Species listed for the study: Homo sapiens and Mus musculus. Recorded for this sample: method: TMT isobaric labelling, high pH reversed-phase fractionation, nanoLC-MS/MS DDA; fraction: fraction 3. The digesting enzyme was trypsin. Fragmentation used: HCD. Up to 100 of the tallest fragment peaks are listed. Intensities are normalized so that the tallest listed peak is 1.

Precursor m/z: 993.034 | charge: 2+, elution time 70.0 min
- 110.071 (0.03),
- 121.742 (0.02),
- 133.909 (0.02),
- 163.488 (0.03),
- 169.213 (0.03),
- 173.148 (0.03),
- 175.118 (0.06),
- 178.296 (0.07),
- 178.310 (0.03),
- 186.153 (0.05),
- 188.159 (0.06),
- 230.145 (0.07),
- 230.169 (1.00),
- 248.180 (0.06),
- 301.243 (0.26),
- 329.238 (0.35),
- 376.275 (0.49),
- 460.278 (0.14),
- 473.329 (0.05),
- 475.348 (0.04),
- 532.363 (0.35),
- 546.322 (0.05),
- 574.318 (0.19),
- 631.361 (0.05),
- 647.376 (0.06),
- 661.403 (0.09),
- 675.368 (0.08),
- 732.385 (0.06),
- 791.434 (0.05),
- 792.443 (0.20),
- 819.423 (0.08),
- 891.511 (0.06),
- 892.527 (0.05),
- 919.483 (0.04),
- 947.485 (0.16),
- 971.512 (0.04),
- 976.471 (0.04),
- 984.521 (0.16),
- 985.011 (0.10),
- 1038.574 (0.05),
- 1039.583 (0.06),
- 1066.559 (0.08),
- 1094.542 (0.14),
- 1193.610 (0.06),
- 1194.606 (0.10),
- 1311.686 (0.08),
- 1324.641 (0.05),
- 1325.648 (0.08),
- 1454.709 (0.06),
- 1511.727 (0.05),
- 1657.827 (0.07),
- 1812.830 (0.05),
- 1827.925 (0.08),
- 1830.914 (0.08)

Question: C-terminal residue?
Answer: Lysine (K).

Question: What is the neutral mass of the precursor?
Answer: It is 1984.053 Da, since (m/z − 1.00728) × 2 gives that value.

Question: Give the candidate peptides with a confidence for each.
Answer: [TMT6plex]-VMNTGSQFVMEGVK[TMT6plex] (high, 99%)

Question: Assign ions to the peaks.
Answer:
y1	376.275
y2	475.348
y3	532.363
y4	661.403
y5	792.443
y6	891.511
y7	1038.574
b1	329.238
b2	460.278
b3	574.318
b4	675.368
b5	732.385
b6	819.423
b7	947.485
b8	1094.542
b9	1193.610
b10	1324.641
a1	301.243
a3	546.322
a7	919.483
p-NH3²⁺	984.521
cleaved tag	230.169
y7 iso1	1039.583
b10 iso1	1325.648